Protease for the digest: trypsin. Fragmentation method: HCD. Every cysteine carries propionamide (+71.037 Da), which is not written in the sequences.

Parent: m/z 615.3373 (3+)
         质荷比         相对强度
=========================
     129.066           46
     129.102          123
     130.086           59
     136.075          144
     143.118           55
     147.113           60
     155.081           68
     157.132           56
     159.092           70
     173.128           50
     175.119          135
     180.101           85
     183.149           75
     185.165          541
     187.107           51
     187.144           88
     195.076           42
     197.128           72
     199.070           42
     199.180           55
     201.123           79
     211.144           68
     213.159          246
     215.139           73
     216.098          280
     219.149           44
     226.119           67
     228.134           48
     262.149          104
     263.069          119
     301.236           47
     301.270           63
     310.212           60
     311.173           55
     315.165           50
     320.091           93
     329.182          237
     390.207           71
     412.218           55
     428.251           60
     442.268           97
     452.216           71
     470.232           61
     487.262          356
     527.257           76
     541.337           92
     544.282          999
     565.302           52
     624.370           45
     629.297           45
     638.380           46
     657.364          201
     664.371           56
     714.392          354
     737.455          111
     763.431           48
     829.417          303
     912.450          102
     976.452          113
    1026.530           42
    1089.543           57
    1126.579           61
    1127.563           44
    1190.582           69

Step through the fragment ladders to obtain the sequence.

The neutral mass calculated from the precursor m/z 615.3373 and charge 3+ is 1842.990 Da.

The y-ion series, read from the C-terminus, with a start of 19.018 (water plus a proton):
y1 175.119: +156.101 = R
y2 262.149: +87.030 = S
y3 390.207: +128.058 = Q
y4 487.262: +97.055 = P
y5 544.282: +57.020 = G
y6 657.364: +113.082 = L/I
y7 714.392: +57.028 = G
y8 829.417: +115.025 = D
y9 976.452: +147.035 = M(+15.99)
y10 1089.543: +113.091 = L/I
y11 1190.582: +101.039 = T
Subtract the last y ion from the whole peptide (MH+): 653.42 = an unread stretch

Series: b; read from: N-terminus; start: a proton (1.007):
b2 213.159: +212.152 = a gap (could be L/I + V, in either order)
b4 428.251: +215.092 = a gap (could be N + T, or Q + S, in either order)
b5 541.337: +113.086 = L/I

Between the cleavages of b 541.337 and y 1190.582, by the precursor mass: 113.09 = L/I

What the steps support is [gap 212.152][gap 215.092]LLTLM(ox)DGLGPQSR; they leave the rest open. Leu and Ile weigh the same, so both are written L.

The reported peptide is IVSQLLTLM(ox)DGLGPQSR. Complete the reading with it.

212.152 Da is IV, whose residues add up to 212.152.
215.092 Da is SQ, whose residues add up to 215.091.
Calculated mass 1842.987 Da; observed 1842.990 Da.

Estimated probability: 0.99
Fragment annotation: [(155.081, "int(GP)"), (175.119, "y1"), (185.165, "a2"), (187.107, "int(VS)"), (187.144, "int(LT-CO)"), (197.128, "int(LT-H2O)"), (213.159, "b2"), (215.139, "int(LT)"), (216.098, "int(SQ)"), (226.119, "int(PQ)"), (228.134, "int(GLG)"), (262.149, "y2"), (263.069, "int(M(ox)D)"), (315.165, "int(VSQ)"), (320.091, "int(M(ox)DG)"), (329.182, "y6²⁺"), (390.207, "y3"), (428.251, "b4"), (442.268, "int(SQLL)"), (470.232, "y4-NH3"), (487.262, "y4"), (527.257, "y5-NH3"), (541.337, "b5"), (544.282, "y5"), (657.364, "y6"), (714.392, "y7"), (737.455, "b7-H2O"), (829.417, "y8"), (912.450, "y9-CH4SO"), (976.452, "y9"), (1089.543, "y10"), (1126.579, "y11-CH4SO"), (1190.582, "y11")]